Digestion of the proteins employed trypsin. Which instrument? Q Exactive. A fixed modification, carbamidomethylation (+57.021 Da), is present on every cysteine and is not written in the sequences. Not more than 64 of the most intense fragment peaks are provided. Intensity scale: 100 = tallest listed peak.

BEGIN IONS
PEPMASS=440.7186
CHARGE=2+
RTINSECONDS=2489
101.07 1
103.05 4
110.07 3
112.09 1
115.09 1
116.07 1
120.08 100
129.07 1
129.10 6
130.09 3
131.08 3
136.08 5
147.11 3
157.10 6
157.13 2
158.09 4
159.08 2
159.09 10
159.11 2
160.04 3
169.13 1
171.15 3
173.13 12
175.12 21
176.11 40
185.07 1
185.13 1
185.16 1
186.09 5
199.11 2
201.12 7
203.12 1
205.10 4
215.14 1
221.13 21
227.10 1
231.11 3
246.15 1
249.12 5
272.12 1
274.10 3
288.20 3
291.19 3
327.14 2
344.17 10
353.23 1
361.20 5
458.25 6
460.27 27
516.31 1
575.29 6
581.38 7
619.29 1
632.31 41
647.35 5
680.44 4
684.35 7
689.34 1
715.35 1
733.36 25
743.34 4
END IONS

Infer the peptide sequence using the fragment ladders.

From precursor m/z 440.7186 and charge 2+, the neutral mass comes to 879.423 Da.

We read the y series from the C-terminus, starting from water plus a proton (19.018):
y1 175.12: +156.10 = R
y2 361.20: +186.08 = W
y3 460.27: +99.07 = V
y4 575.29: +115.02 = D
y5 632.31: +57.02 = G
y6 733.36: +101.05 = T
Gap from the last y ion to MH+: 147.07 = F

FTGDVWR matches; calculated mass 879.424 Da.

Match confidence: 99%
Peak annotations: y1 +R at 175.12 | y2 +W at 361.20 | y3 +V at 460.27 | y4 +D at 575.29 | y5 +G at 632.31 | y6 +T at 733.36 | b2 +FT at 249.12 | y1-NH3 at 158.09 | y2-NH3 at 344.17 | y6-H2O at 715.35 | b2-H2O at 231.11 | a2 at 221.13 | int(TG-CO) at 131.08 | int(TG) at 159.08 | int(GDV) at 272.12 | int(TGD) at 274.10 | imm. R-NH3 at 112.09 | imm. F at 120.08 | imm. W at 159.09